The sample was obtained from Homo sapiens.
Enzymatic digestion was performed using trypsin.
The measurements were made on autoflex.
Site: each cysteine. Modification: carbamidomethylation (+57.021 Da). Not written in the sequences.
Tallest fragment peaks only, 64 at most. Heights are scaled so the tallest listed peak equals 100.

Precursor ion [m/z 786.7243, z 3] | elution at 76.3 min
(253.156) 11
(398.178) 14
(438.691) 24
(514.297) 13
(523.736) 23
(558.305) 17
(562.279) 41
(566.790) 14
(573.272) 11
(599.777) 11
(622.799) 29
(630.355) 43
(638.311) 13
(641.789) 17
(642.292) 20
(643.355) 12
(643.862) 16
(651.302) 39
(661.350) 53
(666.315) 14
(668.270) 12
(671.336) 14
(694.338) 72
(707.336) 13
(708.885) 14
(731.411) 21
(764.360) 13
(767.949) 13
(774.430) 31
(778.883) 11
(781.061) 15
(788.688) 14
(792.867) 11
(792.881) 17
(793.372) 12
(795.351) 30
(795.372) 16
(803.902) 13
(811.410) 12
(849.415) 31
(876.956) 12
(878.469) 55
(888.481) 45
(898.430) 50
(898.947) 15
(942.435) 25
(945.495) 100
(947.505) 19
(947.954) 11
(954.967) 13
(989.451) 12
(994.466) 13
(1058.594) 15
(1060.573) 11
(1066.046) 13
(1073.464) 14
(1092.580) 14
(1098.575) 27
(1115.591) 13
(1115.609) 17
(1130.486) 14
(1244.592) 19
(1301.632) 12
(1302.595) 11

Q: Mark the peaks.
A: 562.279 -> y6+ | 661.350 -> y7+ | 774.430 -> y8+ | 888.481 -> y9+ | 945.495 -> y10+ | 1058.594 -> y11+ | 1115.609 -> y12+ | 558.305 -> y12++ | 643.355 -> y14++ | 708.885 -> y15++ | 666.315 -> b7+ | 795.372 -> b8+ | 398.178 -> b8++ | 942.435 -> b9+ | 1073.464 -> b10+ | 1130.486 -> b11+ | 707.336 -> b14++ | 792.881 -> b16++ | 849.415 -> b17++ | 898.947 -> b18++ | 1098.575 -> y12-NH3+ | 641.789 -> b13-H2O++ | 781.061 -> prec-NH3+++ | 642.292 -> b13-H2O++ isotope | 643.862 -> y14++ isotope

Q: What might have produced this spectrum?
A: GHTLAGEEFMGLGLGNLVSGGVDK (confidence 0.99)

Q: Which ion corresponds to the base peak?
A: That's y10+ at m/z 945.495, in other words the last 10 residues (GNLVSGGVDK), charge 1+.

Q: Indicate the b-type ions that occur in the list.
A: b7, b8, b9, b10, b11, b14, b16, b17 and b18.

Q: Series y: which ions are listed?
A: y6, y7, y8, y9, y10, y11, y12, y14 and y15.